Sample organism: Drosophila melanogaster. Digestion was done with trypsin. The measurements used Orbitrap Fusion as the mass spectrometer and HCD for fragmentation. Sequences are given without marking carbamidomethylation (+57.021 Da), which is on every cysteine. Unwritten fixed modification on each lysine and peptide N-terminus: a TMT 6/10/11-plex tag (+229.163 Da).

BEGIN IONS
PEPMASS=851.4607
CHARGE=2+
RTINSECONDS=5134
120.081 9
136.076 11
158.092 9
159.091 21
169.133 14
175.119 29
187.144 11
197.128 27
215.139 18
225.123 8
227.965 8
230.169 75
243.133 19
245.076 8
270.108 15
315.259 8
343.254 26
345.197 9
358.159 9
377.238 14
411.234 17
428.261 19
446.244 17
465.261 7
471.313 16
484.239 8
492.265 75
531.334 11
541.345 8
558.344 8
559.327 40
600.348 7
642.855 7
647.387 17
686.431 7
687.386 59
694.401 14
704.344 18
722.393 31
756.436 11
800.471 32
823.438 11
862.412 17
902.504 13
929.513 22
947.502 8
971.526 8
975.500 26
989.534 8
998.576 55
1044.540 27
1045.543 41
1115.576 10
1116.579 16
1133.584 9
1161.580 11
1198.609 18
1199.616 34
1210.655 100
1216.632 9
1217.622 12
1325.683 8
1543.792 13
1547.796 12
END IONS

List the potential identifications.
FDPDTGIWLPVGR
Match confidence: firm, 99%

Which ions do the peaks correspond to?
{"120.081": "immonium F", "158.092": "y1-NH3", "159.091": "immonium W", "175.119": "y1", "230.169": "tag ion", "377.238": "b1", "411.234": "y4-NH3", "428.261": "y4", "484.239": "internal-PDTGI", "492.265": "b2", "541.345": "y5", "704.344": "b4", "862.412": "b6", "947.502": "a7", "975.500": "b7", "998.576": "y9", "1133.584": "a8", "1161.580": "b8", "1210.655": "y11", "1325.683": "y12"}